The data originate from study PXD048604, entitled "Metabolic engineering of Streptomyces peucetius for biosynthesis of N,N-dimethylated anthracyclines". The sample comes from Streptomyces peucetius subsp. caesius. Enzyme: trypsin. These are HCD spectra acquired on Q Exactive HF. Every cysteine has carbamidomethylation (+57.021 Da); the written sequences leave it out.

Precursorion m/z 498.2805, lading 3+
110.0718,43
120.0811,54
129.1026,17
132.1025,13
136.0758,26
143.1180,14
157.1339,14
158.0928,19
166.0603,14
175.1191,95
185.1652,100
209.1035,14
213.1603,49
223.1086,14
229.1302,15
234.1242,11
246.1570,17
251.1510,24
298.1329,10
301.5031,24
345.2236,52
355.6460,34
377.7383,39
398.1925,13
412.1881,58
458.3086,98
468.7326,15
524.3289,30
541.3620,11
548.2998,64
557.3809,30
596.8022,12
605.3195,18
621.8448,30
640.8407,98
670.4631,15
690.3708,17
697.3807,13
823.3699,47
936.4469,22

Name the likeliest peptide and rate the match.
LHERGDDLVLVAR
Chance of being right: 0.99

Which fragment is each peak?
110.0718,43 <imm(H)>
120.0811,54 <?>
129.1026,17 <?>
132.1025,13 <?>
136.0758,26 <?>
143.1180,14 <?>
157.1339,14 <?>
158.0928,19 <y1-NH3>
166.0603,14 <?>
175.1191,95 <y1>
185.1652,100 <internal LV-CO>
209.1035,14 <?>
213.1603,49 <internal LV>
223.1086,14 <?>
229.1302,15 <y2-NH3>
234.1242,11 <?>
246.1570,17 <y2>
251.1510,24 <b2>
298.1329,10 <?>
301.5031,24 <?>
345.2236,52 <y3>
355.6460,34 <?>
377.7383,39 <?>
398.1925,13 <?>
412.1881,58 <b7++>
458.3086,98 <y4>
468.7326,15 <b8++>
524.3289,30 <?>
541.3620,11 <?>
548.2998,64 <?>
557.3809,30 <y5>
596.8022,12 <?>
605.3195,18 <?>
621.8448,30 <y11++>
640.8407,98 <?>
670.4631,15 <y6>
690.3708,17 <y12++>
697.3807,13 <?>
823.3699,47 <b7>
936.4469,22 <b8>

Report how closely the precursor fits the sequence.
The m/z calculates to 498.2792, so the error is +2.6 ppm.

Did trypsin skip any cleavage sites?
1 missed: after R4.

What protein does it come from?
SDR family oxidoreductase (OGH68_25935, A0ABY6IEG0), residues 21 to 33.

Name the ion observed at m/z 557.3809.
m/z 557.3809 represents y5, namely the last 5 residues (VLVAR), charge 1+.